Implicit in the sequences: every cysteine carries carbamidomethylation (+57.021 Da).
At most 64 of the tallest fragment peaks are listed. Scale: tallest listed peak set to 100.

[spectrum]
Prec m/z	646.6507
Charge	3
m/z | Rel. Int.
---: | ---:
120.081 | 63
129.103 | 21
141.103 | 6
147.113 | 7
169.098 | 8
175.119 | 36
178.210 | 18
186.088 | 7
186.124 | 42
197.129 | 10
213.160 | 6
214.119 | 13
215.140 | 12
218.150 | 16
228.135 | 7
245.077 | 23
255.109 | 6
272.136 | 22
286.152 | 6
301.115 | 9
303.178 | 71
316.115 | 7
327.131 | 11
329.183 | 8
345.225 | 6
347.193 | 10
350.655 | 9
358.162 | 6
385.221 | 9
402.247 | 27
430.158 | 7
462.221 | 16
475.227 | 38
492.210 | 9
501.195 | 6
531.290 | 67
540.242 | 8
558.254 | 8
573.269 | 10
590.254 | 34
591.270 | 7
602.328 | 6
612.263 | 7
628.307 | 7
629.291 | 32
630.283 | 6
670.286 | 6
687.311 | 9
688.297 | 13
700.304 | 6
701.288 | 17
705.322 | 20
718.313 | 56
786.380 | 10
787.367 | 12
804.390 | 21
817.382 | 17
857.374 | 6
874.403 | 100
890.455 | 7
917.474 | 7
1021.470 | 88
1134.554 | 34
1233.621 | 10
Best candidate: no peptide assigned
Observed mass: 1936.930 Da

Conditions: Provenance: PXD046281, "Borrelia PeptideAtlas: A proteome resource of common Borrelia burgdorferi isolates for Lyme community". Sample: Borreliella burgdorferi. Experimental condition: run type: fraction series; strain: B31-5A4; extract: total proteome, high pH reversed-phase fractionation; fraction: fraction 14.